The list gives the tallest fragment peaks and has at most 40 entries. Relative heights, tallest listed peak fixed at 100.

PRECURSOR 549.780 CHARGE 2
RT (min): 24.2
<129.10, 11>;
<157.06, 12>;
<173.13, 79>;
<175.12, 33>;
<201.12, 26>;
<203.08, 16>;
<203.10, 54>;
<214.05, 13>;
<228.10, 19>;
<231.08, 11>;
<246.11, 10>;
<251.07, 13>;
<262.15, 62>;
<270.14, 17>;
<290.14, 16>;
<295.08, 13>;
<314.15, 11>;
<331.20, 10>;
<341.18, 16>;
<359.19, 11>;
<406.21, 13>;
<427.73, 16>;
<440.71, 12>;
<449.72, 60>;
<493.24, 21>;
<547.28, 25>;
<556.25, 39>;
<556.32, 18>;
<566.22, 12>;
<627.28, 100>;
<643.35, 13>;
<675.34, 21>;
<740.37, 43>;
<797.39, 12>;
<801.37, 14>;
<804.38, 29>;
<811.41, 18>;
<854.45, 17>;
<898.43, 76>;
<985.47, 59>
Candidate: ISSAIAHEDR (confidence 0.99)
Chemical formula: C45H75N15O17 | Theoretical neutral mass: 1097.5465 Da | Explained intensity: 64% | Bond coverage: 8 of 9 | Order not fixed by the main ion series: H7-E8
Fragment ions:
| m/z | ion |
|---|---|
| 175.12 | y1 |
| 290.14 | y2 |
| 556.25 | y4 |
| 627.28 | y5 |
| 314.15 | y5^2 |
| 740.37 | y6 |
| 811.41 | y7 |
| 406.21 | y7^2 |
| 898.43 | y8 |
| 449.72 | y8^2 |
| 985.47 | y9 |
| 493.24 | y9^2 |
| 201.12 | b2 |
| 359.19 | b4 |
| 440.71 | y8-H2O^2 |
| 270.14 | b3-H2O |
| 341.18 | b4-H2O |
| 173.13 | a2 |
| 331.20 | a4 |
| 228.10 | internal-SSA-H2O |
| 246.11 | internal-SSA |

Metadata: The specimen is from Marchantia polymorpha. The sample was digested using trypsin. Tandem mass spectra were obtained on Orbitrap Exploris 480 by means of HCD fragmentation.